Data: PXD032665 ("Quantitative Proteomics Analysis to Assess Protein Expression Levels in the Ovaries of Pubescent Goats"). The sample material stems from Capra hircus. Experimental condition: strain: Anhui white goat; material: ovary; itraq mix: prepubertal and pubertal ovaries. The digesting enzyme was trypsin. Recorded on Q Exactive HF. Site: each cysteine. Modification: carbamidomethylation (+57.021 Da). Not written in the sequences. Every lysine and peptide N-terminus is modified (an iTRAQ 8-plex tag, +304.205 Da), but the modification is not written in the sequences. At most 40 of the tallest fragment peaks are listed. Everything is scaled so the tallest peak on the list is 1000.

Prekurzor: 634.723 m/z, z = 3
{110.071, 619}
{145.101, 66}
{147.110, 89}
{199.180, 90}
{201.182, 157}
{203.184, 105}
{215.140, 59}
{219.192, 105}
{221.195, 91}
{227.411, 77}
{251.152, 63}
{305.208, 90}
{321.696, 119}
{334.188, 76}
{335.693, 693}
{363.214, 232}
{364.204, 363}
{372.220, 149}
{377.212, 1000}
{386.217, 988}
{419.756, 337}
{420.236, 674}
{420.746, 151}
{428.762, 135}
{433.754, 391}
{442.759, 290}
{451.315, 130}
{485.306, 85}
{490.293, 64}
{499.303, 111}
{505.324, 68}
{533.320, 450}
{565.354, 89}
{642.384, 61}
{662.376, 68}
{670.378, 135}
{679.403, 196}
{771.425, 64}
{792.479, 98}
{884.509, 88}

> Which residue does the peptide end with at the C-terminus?
Lysine, symbol K.

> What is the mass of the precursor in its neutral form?
First m/z − 1.00728, then × 3: 1901.147 Da.

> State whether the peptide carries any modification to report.
Yes, as follows: deamidation on N1.

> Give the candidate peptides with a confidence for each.
N[Deamidated]LHTLILINNK - secure

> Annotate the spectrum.
y1 451.315
y2 565.354
y3 679.403
y4 792.479
b1 420.236
b2 533.320
b3 670.378
b3^2+ 335.693
b4 771.425
b4^2+ 386.217
b5 884.509
b5^2+ 442.759
b6^2+ 499.303
y3-NH3 662.376
b4-H2O^2+ 377.212
b5-H2O^2+ 433.754
b6-H2O^2+ 490.293
a2 505.324
a3 642.384
internal TL 215.140
Imm-H 110.071
whole tag 305.208

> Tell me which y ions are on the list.
y1, y2, y3 and y4.

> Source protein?
Decorin (A0A8C2RH96), residues 107 to 117; it is shared, with other genes numbering 6.